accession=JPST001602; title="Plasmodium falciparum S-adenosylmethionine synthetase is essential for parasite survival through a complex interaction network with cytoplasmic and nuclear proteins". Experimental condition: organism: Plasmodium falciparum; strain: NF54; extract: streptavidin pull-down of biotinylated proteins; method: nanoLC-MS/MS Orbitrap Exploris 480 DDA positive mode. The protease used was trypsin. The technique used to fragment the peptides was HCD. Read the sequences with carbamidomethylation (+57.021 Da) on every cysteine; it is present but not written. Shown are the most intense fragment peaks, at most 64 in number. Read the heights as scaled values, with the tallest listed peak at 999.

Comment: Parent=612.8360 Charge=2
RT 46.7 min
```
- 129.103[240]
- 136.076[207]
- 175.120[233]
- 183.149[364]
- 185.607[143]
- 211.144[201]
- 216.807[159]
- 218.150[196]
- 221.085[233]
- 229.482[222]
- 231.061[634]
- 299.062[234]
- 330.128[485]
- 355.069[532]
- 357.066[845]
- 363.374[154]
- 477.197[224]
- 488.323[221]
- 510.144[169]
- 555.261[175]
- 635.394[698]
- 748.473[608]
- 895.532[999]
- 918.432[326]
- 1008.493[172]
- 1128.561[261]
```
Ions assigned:
895.532,y(7)
635.394,y(5)
231.061,b(2)
748.473,y(6)
330.128,b(3)
175.120,y(1)
477.197,b(4)
488.323,y(4)
Rank 1: N[+0.9840]DVFIFSILR - 0.98
Molecular formula: C58H89N13O16 | Intensity explained: 46% | Bond coverage: 6 of 9 | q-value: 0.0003 | Measured neutral mass: 1223.657 Da